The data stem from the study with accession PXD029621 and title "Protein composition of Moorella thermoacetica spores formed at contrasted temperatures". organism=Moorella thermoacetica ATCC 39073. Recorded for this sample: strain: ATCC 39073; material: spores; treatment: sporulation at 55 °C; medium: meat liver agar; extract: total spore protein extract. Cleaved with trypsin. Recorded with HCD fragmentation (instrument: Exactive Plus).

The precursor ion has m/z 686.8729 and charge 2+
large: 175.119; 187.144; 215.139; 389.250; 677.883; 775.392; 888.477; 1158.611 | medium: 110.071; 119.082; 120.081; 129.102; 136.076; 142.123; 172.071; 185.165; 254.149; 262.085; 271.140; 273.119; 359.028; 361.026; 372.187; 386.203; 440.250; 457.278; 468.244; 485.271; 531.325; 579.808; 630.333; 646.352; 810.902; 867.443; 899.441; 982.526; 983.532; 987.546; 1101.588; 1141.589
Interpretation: LTGNVLEDEKVR
Confidence: near certain, 99%
Chemical formula: C58H101N17O21; Error: -3.3 ppm; Explained intensity: 66%; Bonds covered: 9 of 11; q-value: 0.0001; Measured neutral mass: 1371.731 Da
Annotated peaks: int(GN) 172.071, y1 175.119, a2 187.144, b2 215.139, b3-18 254.149, int(GNV) 271.140, int(TGN) 273.119, int(TGNV) 372.187, b4 386.203, a5 457.278, b5-17 468.244, b5 485.271, y4 531.325, y10^2+ 579.808, y11^2+ 630.333, y5 646.352, y6 775.392, y7 888.477, y8 987.546, y9 1101.588, y10-17 1141.589, y10 1158.611